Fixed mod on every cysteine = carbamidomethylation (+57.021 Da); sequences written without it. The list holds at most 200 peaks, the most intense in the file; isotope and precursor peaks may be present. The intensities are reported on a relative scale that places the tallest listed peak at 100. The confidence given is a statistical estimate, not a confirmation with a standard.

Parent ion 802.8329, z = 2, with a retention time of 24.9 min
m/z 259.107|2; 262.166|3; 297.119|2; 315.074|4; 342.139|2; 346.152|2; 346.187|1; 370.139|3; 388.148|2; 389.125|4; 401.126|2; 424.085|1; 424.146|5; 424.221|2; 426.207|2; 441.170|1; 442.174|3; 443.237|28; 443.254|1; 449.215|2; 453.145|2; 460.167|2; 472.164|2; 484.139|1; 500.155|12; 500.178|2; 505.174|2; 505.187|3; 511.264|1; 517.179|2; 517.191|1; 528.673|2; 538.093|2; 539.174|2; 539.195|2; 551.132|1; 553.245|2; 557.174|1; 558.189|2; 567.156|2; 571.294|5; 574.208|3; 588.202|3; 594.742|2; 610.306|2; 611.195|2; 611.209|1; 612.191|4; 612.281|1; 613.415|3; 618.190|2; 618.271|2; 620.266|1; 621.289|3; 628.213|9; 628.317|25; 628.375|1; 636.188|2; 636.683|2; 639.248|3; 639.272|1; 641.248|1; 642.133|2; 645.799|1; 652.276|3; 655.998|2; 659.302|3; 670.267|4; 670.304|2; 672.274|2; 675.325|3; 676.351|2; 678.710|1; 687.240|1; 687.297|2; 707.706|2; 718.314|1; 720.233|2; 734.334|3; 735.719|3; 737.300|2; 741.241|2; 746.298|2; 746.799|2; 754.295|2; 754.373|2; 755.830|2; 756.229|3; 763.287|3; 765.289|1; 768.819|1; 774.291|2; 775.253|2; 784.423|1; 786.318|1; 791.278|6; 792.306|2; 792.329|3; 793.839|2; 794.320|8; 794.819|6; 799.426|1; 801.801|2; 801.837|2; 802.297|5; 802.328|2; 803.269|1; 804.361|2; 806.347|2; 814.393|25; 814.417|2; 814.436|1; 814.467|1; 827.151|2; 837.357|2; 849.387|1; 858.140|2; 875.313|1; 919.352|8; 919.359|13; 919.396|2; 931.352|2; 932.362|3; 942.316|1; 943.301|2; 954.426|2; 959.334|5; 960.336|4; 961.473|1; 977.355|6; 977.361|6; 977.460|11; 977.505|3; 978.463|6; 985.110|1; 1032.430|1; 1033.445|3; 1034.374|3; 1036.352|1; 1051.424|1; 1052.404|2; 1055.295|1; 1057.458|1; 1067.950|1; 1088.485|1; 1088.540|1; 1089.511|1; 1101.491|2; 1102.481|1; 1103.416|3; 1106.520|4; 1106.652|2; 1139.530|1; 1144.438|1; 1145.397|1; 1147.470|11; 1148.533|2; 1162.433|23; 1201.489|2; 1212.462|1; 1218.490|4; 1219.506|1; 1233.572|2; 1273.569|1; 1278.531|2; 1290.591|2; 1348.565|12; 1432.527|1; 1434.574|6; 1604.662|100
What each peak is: 315.074 is b2; 346.187 is y3; 426.207 is y4-NH3; 443.237 is y4; 500.155 is b4; 557.174 is internal Y(ph)GQQ; 571.294 is y5; 628.213 is b5; 628.317 is y6; 645.799 is y11^2; 763.287 is a6; 791.278 is b6; 793.839 is precursor-H2O^2; 794.320 is precursor-NH3^2; 794.819 is precursor-NH3^2 13C; 814.393 is y7; 959.334 is b7-H2O; 960.336 is b7-H2O 13C; 977.355 is b7; 977.460 is y8; 978.463 is y8 13C; 1034.374 is b8; 1088.485 is y9-NH3; 1144.438 is b9-H2O; 1145.397 is b9-NH3; 1162.433 is b9; 1233.572 is y10; 1273.569 is y11-NH3; 1290.591 is y11; 1604.662 is precursor
First choice: AY(ph)GQQYWGQPGNR
Posterior probability: 99%
Cleavages seen: 9 of 12
Source protein: Heterogeneous nuclear ribonucleoprotein U-like protein 2 (HNRNPUL2, Q1KMD3)
Residues: 672-684

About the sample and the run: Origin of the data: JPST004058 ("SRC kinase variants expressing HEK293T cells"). The sample derives from Homo sapiens. The sample: strain: HEK293T; material: cell lysate; extract: TiO2 phosphopeptide enrichment. Cleaved with trypsin.